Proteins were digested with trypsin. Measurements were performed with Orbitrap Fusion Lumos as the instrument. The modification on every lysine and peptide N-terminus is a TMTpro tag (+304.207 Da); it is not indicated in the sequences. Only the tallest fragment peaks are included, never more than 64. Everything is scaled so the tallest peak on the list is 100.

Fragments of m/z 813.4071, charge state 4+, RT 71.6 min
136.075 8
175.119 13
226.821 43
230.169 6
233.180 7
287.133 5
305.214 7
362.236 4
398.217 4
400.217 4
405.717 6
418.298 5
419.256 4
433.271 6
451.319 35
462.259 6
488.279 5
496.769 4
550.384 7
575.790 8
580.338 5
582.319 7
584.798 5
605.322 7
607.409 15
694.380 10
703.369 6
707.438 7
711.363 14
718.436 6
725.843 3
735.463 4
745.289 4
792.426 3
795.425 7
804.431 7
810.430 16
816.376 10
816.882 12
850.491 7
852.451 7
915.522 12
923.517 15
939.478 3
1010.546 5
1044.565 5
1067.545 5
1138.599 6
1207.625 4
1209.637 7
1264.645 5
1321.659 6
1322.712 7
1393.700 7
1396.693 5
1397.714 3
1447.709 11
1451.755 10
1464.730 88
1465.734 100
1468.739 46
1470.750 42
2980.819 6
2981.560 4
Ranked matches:
* QFNTGSQTADNYYASVYSVDQGVK [near certain]
Elemental formula: C131[13C]14H218N32[15N]4O48
Precursor mass error: -2.5 ppm
Intensity explained: 20%
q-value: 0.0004
Assigned peaks: y1 = 451.319, y12^2+ = 810.430, y3 = 607.409, b3 = 694.380, imm(Y) = 136.075, b4 = 795.425, y5 = 850.491, whole tag = 305.214, y2 = 550.384, b5 = 852.451, y4-17 = 718.436, b1 = 433.271, b2 = 580.338, b7 = 1067.545, y4 = 735.463, b6 = 939.478